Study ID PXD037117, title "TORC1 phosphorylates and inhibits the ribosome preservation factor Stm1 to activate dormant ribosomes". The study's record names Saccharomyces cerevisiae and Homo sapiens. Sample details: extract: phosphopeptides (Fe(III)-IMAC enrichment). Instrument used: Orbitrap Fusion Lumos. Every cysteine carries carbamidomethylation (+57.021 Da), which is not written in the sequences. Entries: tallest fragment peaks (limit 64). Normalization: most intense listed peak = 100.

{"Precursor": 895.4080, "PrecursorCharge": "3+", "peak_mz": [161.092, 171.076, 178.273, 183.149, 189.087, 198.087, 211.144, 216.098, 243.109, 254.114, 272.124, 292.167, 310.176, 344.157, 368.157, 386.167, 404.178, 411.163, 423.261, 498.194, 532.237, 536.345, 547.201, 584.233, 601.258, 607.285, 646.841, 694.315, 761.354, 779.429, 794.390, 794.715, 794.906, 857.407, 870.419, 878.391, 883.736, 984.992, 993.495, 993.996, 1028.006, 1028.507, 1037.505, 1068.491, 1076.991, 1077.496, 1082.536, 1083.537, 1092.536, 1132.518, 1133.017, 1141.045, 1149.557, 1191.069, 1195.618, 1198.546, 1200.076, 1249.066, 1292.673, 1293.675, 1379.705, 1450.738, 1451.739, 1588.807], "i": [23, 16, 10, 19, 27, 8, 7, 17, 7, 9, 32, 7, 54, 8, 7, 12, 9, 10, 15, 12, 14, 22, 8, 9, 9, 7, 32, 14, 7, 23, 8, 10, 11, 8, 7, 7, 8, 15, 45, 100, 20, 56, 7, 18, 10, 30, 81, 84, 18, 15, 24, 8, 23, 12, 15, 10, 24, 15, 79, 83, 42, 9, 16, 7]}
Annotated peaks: y(2) +YK = 310.18, y(3) +I = 423.26, y(4) +L = 536.35, y(6) +QD = 779.43, y(9) +STD = 1082.54, y(10) +I = 1195.62, y(11) +P = 1292.67, y(11)^2+ = 646.84, y(12) +S = 1379.71, y(13) +A = 1450.74, y(18)^2+ = 993.50, y(19)^2+ +S(+79.97) = 1076.99, b(2) +ST = 189.09, b(4) +TN = 404.18, b(5) +Q = 532.24, y(2)-18 = 292.17, y(19)-98^2+ = 1028.01, y(20)-17^2+ = 1132.52, b(2)-18 = 171.08, b(3)-18 = 272.12, b(4)-18 = 386.17, b(6)-98 = 601.26, a(2) = 161.09, PI-28 internal = 183.15, TN-18 internal = 198.09, PI internal = 211.14, TN internal = 216.10, NQ internal = 243.11, TNQ internal = 344.16, SDHA internal = 411.16, PVSDHA internal = 607.29, y(18)^2+ isotope = 994.00, y(9) isotope = 1083.54, y(20)-17^2+ isotope = 1133.02, y(11) isotope = 1293.68, y(13) isotope = 1451.74
Likeliest peptide: STTNQS(+79.97)PVSDHASPISTDQDLIYK 0.98
Molecular formula: C110H175N30O46P
Mass error: +0.3 ppm
Bonds covered: 13 of 23
Precursor neutral mass: 2683.202 Da
Order not shown by the fragments: S1-T2, T3-N4, P7-H11, S16-D18, Q19-D20, Y23-K24